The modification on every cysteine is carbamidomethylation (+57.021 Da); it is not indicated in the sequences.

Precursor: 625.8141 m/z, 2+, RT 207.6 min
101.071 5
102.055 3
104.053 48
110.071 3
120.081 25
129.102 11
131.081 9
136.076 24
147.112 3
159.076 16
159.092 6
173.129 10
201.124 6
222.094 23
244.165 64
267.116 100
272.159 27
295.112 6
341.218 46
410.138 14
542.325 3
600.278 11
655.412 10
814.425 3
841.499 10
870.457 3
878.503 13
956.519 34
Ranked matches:
1) MYDWLNALPK (0.99)
Modified residues: none
Chemical formula: C59H87N13O15S
Calculated mass: 1249.6165 Da
Share of listed intensity explained: 62%
Backbone bonds with an ion: 6 of 9
Protein match: Adenine deaminase (PP_0591, Q88QA3)
Position in protein: 1-10
Organism: Pseudomonas putida
Stretches of unproven order: M1-Y2, N6-L8
Fragment ions: immonium M = 104.05, y_1-H2O = 129.10, immonium Y = 136.08, y_1 = 147.11, immonium W = 159.09, y_2 = 244.17, a_2 = 267.12, b_2 = 295.11, b_3 = 410.14, y_5 = 542.33, y_6 = 655.41, y_7 = 841.50, y_8 = 956.52

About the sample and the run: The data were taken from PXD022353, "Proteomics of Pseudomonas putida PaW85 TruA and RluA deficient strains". Taxon: Pseudomonas putida KT2440. Sample conditions: strain: PaW85 (KT2440 isogenic); material: whole cells; genotype: rluA deletion; medium: M9 glucose + casamino acids; time: mid-log phase. The digestion used trypsin. The experiment used LTQ Orbitrap XL as its mass spectrometer.